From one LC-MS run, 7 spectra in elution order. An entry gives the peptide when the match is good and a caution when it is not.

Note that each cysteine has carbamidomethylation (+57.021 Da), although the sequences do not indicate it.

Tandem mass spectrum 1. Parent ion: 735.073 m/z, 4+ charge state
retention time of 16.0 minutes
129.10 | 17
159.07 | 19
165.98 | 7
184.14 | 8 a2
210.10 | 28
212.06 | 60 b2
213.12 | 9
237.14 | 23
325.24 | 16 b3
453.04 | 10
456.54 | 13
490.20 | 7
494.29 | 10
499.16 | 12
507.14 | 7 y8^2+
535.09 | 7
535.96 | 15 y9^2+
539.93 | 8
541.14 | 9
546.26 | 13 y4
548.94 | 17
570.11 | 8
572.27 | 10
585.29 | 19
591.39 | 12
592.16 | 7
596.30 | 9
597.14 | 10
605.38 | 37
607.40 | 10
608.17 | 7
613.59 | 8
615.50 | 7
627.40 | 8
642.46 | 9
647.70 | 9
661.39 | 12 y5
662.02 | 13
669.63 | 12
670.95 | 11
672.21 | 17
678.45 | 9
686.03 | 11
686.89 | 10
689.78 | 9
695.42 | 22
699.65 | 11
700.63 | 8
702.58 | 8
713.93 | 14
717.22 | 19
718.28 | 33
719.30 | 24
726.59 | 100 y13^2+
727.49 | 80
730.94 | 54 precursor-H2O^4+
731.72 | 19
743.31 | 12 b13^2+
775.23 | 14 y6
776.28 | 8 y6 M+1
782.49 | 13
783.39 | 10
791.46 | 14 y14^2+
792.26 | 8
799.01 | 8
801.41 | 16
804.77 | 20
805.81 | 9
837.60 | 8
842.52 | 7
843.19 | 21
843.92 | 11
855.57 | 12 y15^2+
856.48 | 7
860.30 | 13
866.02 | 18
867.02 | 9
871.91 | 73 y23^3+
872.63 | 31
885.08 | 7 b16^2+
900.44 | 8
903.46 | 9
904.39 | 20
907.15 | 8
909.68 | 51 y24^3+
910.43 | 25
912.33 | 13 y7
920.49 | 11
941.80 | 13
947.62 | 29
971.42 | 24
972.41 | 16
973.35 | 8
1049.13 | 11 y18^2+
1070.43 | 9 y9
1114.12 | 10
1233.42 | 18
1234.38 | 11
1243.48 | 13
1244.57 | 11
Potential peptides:
#1 PNISNGEEEEEKEPGEVGTHNDNQER: firm
Monoisotopic mass: 2936.2656 Da; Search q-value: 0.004; Specificity: one end was not made by the enzyme

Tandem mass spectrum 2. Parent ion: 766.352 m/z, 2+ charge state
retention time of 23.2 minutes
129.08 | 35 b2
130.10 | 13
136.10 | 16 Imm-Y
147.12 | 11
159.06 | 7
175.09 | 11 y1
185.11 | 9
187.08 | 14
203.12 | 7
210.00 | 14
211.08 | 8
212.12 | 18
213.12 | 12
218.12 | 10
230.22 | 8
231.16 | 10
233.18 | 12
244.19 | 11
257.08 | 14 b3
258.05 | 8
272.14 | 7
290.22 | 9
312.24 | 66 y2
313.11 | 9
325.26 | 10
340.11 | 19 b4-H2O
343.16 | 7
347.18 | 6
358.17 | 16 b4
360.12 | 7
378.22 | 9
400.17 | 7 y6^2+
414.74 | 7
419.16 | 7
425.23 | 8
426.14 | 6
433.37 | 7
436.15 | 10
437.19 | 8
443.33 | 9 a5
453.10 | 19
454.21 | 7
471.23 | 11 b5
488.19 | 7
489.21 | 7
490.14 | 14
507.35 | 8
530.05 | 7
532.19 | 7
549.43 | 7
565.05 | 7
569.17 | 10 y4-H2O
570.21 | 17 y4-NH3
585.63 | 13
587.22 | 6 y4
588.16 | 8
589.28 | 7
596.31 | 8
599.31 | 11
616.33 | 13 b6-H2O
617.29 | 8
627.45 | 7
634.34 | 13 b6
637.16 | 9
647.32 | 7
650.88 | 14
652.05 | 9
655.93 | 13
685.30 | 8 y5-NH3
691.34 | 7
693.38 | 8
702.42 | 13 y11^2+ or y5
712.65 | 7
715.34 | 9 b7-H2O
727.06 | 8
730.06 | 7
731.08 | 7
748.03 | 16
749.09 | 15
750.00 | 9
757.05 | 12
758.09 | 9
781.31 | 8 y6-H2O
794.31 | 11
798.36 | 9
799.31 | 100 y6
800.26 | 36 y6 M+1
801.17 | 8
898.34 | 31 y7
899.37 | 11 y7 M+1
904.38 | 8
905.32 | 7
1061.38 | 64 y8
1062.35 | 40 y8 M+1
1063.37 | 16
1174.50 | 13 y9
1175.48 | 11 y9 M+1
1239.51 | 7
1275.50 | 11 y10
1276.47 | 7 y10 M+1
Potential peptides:
#1 GAQTLYVPN(+0.98)CDHR: firm
Monoisotopic mass: 1530.6885 Da; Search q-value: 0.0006

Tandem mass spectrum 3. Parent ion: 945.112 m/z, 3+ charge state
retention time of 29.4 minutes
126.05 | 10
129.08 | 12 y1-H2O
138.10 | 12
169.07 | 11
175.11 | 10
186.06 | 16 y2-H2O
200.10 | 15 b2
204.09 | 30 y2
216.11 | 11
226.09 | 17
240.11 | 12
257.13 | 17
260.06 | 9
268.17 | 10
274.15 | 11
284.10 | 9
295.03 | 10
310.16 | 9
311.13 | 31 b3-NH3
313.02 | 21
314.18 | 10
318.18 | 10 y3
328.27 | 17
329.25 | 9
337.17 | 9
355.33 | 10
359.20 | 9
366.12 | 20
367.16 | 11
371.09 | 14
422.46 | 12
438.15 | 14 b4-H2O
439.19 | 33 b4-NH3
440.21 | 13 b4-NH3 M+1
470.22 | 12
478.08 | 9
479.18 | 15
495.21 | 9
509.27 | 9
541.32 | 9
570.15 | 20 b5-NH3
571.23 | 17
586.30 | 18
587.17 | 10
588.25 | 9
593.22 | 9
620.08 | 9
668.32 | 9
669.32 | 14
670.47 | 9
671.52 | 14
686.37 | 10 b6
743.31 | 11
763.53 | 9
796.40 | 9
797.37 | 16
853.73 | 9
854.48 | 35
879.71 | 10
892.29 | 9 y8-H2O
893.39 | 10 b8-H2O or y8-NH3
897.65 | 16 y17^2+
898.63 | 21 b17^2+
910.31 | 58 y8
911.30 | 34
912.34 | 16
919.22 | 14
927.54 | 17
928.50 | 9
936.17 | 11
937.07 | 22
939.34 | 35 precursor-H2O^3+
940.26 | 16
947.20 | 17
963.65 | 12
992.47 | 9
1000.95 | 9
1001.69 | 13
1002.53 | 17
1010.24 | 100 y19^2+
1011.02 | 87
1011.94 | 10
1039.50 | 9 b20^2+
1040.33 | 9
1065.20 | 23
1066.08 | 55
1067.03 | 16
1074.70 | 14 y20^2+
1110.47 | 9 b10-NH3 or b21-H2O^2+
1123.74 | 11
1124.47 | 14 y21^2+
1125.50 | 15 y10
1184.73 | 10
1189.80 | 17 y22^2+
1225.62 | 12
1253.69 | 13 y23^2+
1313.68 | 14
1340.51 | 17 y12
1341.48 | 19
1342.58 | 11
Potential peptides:
#1 QAQQMVQPQ(+0.98)SPVAVSQSKPGCYDNGK: tentative
#2 QAQQMVQPQSPVAVSQ(+0.98)SKPGCYDNGK: speculative
#3 QAQQMVQ(+0.98)PQSPVAVSQSKPGCYDNGK: speculative
Too few site-determining ions to place the modification firmly.

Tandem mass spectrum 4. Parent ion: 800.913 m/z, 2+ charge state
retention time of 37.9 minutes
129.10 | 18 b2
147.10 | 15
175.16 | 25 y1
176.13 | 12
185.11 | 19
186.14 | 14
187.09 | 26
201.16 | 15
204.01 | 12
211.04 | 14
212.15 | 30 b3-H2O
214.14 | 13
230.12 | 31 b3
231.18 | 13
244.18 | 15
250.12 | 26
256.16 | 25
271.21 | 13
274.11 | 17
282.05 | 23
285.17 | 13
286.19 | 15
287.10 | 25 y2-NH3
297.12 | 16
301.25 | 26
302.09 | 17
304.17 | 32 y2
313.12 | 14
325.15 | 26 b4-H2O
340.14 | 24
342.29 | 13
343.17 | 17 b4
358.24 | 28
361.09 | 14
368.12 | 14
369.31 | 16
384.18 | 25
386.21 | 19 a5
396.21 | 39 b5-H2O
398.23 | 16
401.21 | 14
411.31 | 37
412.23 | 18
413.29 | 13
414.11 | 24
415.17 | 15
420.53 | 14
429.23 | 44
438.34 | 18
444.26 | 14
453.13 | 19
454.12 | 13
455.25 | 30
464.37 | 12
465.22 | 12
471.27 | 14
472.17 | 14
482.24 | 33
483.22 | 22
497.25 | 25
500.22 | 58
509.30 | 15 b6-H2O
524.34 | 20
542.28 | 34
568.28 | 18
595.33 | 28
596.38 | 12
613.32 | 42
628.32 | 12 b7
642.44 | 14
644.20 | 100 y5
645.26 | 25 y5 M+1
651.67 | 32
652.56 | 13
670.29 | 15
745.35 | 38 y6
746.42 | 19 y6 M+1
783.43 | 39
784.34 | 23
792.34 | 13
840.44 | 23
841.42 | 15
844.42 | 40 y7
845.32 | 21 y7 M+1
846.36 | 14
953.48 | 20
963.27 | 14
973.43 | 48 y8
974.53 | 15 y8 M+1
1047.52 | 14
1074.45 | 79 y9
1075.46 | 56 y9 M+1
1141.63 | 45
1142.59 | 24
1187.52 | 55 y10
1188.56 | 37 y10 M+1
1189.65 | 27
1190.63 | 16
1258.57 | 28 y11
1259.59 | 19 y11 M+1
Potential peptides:
#1 GATLALTQ(+0.98)VTPQDER: firm
Monoisotopic mass: 1599.8104 Da; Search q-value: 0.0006

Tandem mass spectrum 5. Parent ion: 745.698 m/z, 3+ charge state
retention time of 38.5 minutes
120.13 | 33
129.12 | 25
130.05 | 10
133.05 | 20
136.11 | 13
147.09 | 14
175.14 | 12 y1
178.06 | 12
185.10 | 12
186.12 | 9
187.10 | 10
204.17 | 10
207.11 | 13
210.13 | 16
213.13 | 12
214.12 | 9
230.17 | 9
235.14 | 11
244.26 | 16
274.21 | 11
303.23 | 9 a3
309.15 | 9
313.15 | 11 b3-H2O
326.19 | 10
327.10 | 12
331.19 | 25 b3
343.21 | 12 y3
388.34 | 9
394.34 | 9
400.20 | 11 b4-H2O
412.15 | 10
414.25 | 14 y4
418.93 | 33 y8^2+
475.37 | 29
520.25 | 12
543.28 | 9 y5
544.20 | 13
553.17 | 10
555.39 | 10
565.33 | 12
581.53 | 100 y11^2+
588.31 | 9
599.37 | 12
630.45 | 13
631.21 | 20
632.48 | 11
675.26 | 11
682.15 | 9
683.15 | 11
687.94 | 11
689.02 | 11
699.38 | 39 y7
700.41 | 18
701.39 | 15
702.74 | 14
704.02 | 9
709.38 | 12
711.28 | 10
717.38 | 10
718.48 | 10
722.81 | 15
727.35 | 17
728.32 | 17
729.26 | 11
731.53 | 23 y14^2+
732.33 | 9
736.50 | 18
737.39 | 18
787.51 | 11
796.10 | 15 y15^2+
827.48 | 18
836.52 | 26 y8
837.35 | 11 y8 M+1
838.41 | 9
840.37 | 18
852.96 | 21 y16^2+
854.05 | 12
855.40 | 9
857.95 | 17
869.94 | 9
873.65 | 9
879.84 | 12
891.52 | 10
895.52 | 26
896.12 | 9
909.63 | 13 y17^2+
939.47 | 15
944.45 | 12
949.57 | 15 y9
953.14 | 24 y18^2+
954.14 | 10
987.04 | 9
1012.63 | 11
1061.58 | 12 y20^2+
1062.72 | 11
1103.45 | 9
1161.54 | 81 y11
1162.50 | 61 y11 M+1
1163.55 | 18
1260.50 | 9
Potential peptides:
#1 LGCSLNQ(+0.98)NSVPDIHGVEAPAR: tentative
#2 LGCSLNQN(+0.98)SVPDIHGVEAPAR: speculative
#3 LGCSLN(+0.98)QNSVPDIHGVEAPAR: speculative
Too few site-determining ions to place the modification firmly.

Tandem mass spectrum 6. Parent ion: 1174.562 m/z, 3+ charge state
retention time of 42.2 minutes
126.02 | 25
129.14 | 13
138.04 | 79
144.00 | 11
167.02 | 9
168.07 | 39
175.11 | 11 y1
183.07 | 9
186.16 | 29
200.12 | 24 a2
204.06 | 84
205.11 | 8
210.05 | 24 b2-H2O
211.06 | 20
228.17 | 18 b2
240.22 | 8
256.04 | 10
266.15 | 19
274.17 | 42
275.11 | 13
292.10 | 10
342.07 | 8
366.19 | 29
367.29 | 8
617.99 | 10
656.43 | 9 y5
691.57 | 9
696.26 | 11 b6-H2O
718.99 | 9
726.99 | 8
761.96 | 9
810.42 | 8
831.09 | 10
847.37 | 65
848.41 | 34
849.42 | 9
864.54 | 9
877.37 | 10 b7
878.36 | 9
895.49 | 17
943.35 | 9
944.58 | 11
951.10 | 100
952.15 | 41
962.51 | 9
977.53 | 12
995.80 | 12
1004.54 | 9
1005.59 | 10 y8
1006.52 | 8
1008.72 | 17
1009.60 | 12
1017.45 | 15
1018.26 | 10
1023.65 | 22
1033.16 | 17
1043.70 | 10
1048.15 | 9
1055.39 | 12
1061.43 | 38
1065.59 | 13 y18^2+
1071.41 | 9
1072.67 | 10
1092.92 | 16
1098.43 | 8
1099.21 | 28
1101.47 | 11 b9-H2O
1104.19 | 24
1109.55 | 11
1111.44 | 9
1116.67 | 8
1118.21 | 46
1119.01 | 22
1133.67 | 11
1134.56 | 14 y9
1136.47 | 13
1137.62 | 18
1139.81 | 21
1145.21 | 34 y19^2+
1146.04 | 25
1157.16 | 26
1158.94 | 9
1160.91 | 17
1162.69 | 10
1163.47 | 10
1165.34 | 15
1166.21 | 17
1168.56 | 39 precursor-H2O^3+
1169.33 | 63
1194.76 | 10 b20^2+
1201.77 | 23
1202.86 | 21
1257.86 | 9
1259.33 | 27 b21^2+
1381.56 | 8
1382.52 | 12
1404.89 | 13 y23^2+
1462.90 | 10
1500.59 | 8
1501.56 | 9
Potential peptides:
#1 NLNEKDYELLCLDGTRKPVEEYAN(+0.98)CHLAR: fair

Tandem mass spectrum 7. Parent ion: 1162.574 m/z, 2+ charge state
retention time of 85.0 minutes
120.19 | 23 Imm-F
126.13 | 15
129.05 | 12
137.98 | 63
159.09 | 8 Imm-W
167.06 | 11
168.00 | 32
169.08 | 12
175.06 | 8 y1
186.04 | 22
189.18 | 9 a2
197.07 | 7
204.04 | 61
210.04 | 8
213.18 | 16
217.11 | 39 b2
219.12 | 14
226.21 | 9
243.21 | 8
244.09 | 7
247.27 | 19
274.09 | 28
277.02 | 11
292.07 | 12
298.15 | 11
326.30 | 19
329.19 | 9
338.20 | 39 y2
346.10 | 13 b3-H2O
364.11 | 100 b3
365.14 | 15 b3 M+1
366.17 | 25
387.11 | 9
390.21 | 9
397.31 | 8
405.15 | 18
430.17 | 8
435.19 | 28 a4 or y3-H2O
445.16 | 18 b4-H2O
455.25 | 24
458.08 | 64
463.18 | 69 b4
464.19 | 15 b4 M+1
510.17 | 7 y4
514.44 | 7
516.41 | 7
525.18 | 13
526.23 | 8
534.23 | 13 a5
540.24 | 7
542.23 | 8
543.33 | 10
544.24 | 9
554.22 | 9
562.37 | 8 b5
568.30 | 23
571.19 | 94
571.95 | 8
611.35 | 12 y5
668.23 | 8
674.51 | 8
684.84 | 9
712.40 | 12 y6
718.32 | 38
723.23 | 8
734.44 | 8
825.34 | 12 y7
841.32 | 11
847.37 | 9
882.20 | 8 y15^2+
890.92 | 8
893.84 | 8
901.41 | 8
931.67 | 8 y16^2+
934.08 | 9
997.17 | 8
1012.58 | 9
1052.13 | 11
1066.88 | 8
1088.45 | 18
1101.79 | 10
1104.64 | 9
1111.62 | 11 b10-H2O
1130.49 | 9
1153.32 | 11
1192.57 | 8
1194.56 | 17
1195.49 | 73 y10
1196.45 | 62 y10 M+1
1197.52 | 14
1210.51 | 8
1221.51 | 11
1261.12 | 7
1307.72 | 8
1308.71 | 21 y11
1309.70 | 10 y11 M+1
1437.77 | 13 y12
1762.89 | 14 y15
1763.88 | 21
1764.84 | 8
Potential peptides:
#1 SEFVVPDLELPSWLTTGN(+0.98)YR: firm
Monoisotopic mass: 2323.1372 Da; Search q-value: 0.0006

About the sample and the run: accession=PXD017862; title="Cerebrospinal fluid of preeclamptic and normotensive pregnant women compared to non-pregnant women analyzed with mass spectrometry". Species sampled: Homo sapiens. Conditions of this sample: material: cerebrospinal fluid; clinical group: non-pregnant. Proteins were digested with trypsin. Spectra from Orbitrap Fusion Lumos, fragmentation method HCD. Low-resolution MS/MS; allow 0.5 m/z on fragment masses.